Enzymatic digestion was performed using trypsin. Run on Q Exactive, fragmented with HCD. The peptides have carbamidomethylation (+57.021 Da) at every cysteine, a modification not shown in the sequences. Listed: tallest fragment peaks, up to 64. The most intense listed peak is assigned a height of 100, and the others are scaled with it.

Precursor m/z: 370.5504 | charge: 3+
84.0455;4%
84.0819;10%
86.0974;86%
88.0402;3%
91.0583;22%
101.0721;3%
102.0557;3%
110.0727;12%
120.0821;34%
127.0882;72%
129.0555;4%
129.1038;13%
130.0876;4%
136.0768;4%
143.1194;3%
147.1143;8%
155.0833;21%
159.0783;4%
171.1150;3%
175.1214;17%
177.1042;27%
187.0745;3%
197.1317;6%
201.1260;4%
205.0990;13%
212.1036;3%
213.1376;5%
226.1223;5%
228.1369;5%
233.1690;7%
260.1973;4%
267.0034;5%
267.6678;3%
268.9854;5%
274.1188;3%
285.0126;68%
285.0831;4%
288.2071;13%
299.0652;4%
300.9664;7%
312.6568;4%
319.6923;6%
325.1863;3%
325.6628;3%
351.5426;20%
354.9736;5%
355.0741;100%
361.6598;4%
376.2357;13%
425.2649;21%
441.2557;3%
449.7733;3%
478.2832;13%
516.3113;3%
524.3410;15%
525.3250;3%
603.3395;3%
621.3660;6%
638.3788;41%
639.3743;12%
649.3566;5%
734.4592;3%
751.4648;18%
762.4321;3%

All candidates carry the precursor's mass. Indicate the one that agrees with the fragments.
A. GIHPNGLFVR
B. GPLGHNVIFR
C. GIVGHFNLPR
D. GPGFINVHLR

It's D: GPGFINVHLR.

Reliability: very high, 99%
Fragment annotation:
175.12 y1
288.21 y2
425.26 y3
213.14 y3 2+
524.34 y4
638.38 y5
319.69 y5 2+
751.46 y6
376.24 y6 2+
449.77 y7 2+
478.28 y8 2+
351.54 y9 3+
155.08 b2
212.10 b3
441.26 y7-NH3 2+
127.09 a2
177.10 int GF-CO
205.10 int GF
228.14 int IN
86.10 immonium L/I
110.07 immonium H
120.08 immonium F